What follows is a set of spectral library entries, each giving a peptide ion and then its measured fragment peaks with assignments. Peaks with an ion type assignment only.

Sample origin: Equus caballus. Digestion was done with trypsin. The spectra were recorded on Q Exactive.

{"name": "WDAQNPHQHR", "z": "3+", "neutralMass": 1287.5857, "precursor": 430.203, "peakList": [[158.093, 124, "y1-NH3+"], [159.092, 999, "imm W"], [175.119, 810, "y1+"], [312.179, 287, "y2+"], [363.179, 88, "internal PHQ"], [440.237, 462, "y3+"], [577.297, 235, "y4+"], [674.349, 624, "y5+"], [788.390, 155, "y6+"]]}
ID confidence: 99%

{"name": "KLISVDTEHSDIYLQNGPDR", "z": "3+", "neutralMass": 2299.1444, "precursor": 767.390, "peakList": [[136.076, 175, "imm Y"], [158.092, 104, "y1-NH3+"], [159.113, 154, "internal SV-CO"], [175.119, 999, "y1+"], [187.108, 183, "internal SV"], [199.071, 89, "internal DT-H2O"], [201.123, 143, "internal IS"], [213.087, 56, "internal PD"], [214.192, 175, "a2+"], [217.082, 94, "internal DT"], [224.176, 298, "b2-H2O+"], [225.098, 224, "internal HS"], [225.160, 277, "b2-NH3+"], [227.175, 137, "internal LI"], [242.186, 329, "b2+"], [267.109, 97, "internal EH"], [296.197, 97, "internal LIS-H2O"], [302.135, 103, "internal SVD"], [314.206, 86, "internal LIS"], [327.276, 170, "a3+"], [337.260, 361, "b3-H2O+"], [340.125, 187, "internal HSD"], [355.270, 288, "b3+"], [370.173, 88, "y3-NH3+"], [387.198, 129, "y3+"], [427.190, 100, "y4-NH3+"], [444.220, 492, "y4+"], [541.236, 136, "y5-NH3+"], [558.263, 480, "y5+"], [669.289, 346, "y6-NH3+"], [686.322, 701, "y6+"], [799.407, 829, "y7+"], [886.486, 139, "b8+"], [962.470, 939, "y8+"], [1075.554, 514, "y9+"], [1190.583, 438, "y10+"], [1225.607, 97, "b11+"], [1260.586, 173, "y11-NH3+"], [1277.612, 863, "y11+"], [1414.669, 303, "y12+"], [1543.707, 99, "y13+"], [1644.751, 87, "y14+"]]}
ID confidence: 99%